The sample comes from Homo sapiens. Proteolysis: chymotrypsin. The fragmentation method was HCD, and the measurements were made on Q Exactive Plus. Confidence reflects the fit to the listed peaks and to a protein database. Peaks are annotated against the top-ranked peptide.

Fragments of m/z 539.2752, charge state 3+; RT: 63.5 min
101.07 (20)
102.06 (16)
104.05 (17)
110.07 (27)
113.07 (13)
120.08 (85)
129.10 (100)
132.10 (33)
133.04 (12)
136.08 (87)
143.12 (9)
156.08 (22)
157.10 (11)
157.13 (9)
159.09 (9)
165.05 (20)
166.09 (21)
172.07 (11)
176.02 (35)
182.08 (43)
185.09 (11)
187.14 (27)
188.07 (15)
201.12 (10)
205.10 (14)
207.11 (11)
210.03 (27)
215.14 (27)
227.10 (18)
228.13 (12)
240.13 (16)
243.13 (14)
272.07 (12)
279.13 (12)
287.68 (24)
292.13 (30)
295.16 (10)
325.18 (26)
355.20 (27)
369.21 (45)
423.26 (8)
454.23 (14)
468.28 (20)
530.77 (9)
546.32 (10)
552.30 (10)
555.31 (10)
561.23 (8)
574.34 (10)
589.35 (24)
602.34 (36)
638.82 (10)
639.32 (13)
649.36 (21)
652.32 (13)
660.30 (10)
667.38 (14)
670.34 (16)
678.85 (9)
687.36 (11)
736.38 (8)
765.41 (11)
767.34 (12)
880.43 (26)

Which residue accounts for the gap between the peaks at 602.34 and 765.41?
The residue mass of tyrosine (Y) is 163.06, which matches the gap of 163.07.

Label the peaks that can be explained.
182.08 y1, 295.16 y2, 423.26 y3, 552.30 y4, 649.36 y5, 325.18 y5++, 736.38 y6, 602.34 b5, 765.41 b6, 880.43 b7, 652.32 b11-H2O++, 157.13 a2, 574.34 a5, 355.20 PEK internal, 468.28 PEKI internal, 102.06 imm(E), 120.08 imm(F), 136.08 imm(Y)

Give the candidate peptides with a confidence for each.
IARNFYDSPEKIY
Confidence: confident, 99%